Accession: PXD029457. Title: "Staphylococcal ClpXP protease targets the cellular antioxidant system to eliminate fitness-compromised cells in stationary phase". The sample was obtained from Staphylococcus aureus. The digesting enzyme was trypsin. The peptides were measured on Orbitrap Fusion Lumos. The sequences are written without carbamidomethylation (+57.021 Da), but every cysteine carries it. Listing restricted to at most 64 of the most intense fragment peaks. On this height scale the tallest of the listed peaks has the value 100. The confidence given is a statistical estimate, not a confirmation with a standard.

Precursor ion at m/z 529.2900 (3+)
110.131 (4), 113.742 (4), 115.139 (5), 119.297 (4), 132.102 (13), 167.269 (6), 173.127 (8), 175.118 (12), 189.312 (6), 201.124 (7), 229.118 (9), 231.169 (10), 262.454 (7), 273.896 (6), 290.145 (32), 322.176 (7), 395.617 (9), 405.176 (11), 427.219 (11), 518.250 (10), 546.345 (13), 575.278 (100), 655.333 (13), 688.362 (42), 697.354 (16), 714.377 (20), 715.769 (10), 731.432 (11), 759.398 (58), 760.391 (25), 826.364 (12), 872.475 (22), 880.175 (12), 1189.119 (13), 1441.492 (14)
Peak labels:
173.127  a(2)
175.118  y(1)
201.124  b(2)
229.118  internal ID
290.145  y(2)
405.176  y(3)
518.250  y(4)
575.278  y(5)
688.362  y(6)
697.354  b(7)-NH3
714.377  b(7)
759.398  y(7)
872.475  y(8)
Best match: VTSLNQAIALGIDDR (confident, 99%)
PTMs: none | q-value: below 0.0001 | Precursor neutral mass: 1584.848 Da